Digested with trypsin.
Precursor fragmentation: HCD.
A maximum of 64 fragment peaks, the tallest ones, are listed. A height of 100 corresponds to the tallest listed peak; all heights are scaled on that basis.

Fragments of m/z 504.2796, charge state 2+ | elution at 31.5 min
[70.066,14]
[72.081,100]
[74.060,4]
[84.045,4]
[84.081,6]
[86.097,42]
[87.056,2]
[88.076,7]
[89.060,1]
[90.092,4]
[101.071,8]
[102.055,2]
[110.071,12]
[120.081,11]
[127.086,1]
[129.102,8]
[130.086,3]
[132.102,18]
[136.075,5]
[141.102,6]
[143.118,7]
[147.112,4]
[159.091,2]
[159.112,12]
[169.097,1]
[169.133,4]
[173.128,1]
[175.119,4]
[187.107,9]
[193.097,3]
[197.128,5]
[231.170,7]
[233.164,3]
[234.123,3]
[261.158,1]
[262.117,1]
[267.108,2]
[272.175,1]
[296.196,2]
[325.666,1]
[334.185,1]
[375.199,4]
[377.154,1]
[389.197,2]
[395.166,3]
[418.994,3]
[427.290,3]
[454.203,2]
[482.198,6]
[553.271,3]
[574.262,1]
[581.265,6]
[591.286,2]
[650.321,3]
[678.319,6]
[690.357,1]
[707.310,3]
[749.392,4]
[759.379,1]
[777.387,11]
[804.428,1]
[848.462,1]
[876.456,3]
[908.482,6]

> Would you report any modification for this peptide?
No modification to report.

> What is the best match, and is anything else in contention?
{"VSQEHPVVL": "very high"}

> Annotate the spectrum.
70.066 -> imm(P), 72.081 -> imm(V), 84.045 -> imm(E-H2O), 86.097 -> imm(L/I), 101.071 -> imm(Q), 102.055 -> imm(E), 110.071 -> imm(H), 132.102 -> y1, 159.112 -> a2, 169.097 -> b2-H2O, 169.133 -> internal PV-CO, 187.107 -> b2, 197.128 -> internal PV, 231.170 -> y2, 267.108 -> internal EH, 296.196 -> internal PVV, 334.185 -> internal HPV, 377.154 -> internal QEH-H2O, 389.197 -> b7²⁺, 395.166 -> internal QEH, 427.290 -> y4, 482.198 -> internal SQEH, 553.271 -> a5, 581.265 -> b5, 650.321 -> a6, 678.319 -> b6, 749.392 -> a7, 759.379 -> b7-H2O, 777.387 -> b7, 804.428 -> y7-NH3, 848.462 -> a8, 876.456 -> b8, 908.482 -> y8

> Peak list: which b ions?
b2, b5, b6, b7 and b8.

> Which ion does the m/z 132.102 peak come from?
Peak at m/z 132.102, assigned y1: the last residue (L), charge 1+.

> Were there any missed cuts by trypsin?
It has none.

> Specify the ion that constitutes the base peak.
m/z 72.081 is labelled imm(V), which refers to the immonium ion of valine.